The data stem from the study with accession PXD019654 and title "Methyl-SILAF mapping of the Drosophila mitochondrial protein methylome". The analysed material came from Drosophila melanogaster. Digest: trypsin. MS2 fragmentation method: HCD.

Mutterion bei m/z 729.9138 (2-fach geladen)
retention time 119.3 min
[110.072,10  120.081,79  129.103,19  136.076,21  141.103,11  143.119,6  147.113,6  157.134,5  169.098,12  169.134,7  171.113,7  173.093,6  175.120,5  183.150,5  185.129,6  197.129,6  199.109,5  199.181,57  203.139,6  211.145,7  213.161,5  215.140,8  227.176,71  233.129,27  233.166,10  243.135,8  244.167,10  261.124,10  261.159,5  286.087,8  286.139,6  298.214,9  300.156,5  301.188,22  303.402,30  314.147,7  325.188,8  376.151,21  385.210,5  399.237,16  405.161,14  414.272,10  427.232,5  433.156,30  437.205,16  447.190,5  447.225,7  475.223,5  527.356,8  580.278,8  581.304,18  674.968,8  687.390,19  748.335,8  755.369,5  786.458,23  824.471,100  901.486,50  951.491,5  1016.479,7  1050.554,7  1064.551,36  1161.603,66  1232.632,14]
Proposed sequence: LLAPYDVC[Carbamidomethyl]LIGPK
Confidence in the match: 0.90
Other possibilities: none found
Chemical formula: C68H111N15O18S
Theoretical neutral mass: 1457.7952 Da
Mass error: +12.2 ppm
Bond coverage: 11 of 12
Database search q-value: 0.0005
Protein: Probable proline--tRNA ligase, mitochondrial (ProRS-m, Q86P96)
Organism: Drosophila melanogaster
Observed mass: 1457.813 Da
Stretches of unproven order: none
Annotation:
129.10 → y1-H2O
136.08 → Y immonium
141.10 → internal AP-CO
143.12 → internal IG-CO
147.11 → y1
157.13 → internal LA-CO
169.10 → internal AP
171.11 → internal IG
185.13 → internal LA
199.18 → a2
227.18 → b2
233.13 → internal PY-CO
244.17 → y2
261.12 → internal PY
298.21 → b3
301.19 → y3
376.15 → internal PYD
414.27 → y4
447.19 → internal APYD
475.22 → internal PYDV
527.36 → y5
581.30 → y10++
687.39 → y6
748.34 → internal PYDVC[Carbamidomethyl]L
786.46 → y7
901.49 → y8
1064.55 → y9
1161.60 → y10
1232.63 → y11